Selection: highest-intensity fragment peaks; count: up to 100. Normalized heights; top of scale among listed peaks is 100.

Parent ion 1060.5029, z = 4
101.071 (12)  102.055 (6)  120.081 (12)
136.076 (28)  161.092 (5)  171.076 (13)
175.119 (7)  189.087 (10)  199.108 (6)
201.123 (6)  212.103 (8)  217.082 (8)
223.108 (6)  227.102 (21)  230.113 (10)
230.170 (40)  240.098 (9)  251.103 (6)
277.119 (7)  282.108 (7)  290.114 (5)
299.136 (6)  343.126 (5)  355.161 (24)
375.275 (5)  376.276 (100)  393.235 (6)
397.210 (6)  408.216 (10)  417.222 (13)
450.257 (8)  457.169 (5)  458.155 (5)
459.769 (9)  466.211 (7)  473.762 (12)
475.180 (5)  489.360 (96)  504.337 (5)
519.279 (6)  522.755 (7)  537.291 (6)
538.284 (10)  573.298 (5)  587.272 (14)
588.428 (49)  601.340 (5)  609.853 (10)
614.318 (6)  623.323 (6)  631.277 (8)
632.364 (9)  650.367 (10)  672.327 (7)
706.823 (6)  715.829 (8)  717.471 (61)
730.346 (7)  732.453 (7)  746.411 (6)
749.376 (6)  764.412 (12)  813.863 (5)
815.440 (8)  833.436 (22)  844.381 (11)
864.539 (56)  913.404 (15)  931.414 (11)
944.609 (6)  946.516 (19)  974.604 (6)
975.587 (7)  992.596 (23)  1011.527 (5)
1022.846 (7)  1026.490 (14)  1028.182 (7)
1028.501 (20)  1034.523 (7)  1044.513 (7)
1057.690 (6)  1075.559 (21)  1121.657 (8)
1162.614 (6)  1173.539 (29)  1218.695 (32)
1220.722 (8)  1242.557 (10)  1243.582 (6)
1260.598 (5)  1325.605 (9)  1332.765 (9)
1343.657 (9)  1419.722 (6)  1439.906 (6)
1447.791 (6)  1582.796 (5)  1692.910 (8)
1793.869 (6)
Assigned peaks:
y1+ +K[TMT6plex]: 376.28
y2+ +L: 489.36
y3+ +V: 588.43
y4+ +E: 717.47
y5+ +F: 864.54
y6+ +Q: 992.60
y8+ +PE: 1218.70
y8++: 609.85
b1+ +[TMT6plex]-Y: 393.24
b2+ +G: 450.26
b4+ +S[Phospho]L: 730.35
b5+ +N: 844.38
b6+ +S: 931.41
b8+ +LE: 1173.54
y8-NH3++: 601.34
y23-H2O++: 1343.66
b3-H3PO4+: 519.28
b4-H3PO4+: 632.36
b5-H3PO4+: 746.41
b6-H3PO4+: 833.44
b6-H2O+: 913.40
b7-H3PO4+: 946.52
b7-H2O+: 1026.49
b8-H3PO4+: 1075.56
b9-H2O+: 1242.56
int ST-CO: 161.09
int ST-H2O: 171.08
int ST: 189.09
int PE-CO: 199.11
int SL: 201.12
int NP: 212.10
int ES: 217.08
int SY-CO: 223.11
int PE: 227.10
int TQ: 230.11
int SY: 251.10
int FE: 277.12
int PEQ: 355.16
int PEQFE: 631.28
immonium Q: 101.07
immonium E: 102.06
immonium F: 120.08
immonium Y: 136.08
whole tag: 230.17
Top candidate: [TMT6plex]-YGS[Phospho]LNSLESTSSSGIGSYSTQMSGTDNPEQFEVLK[TMT6plex]
Estimated confidence: 0.98
Chemical formula: C172[13C]8H283N42[15N]2O69PS
Calculated monoisotopic mass: 4237.9656 Da

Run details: The sample analysed here came from Rattus norvegicus. Recorded for this sample: strain: INS-1E; material: cell lysate; medium: Krebs-Ringer bicarbonate HEPES buffer; extract: TiO2 phosphopeptide-enriched; multiplexed conditions: high glucose 16.7 mM and low glucose 2.5 mM at 5, 30 and 60 min. Protein cleavage by trypsin. MS used: LTQ Orbitrap Elite.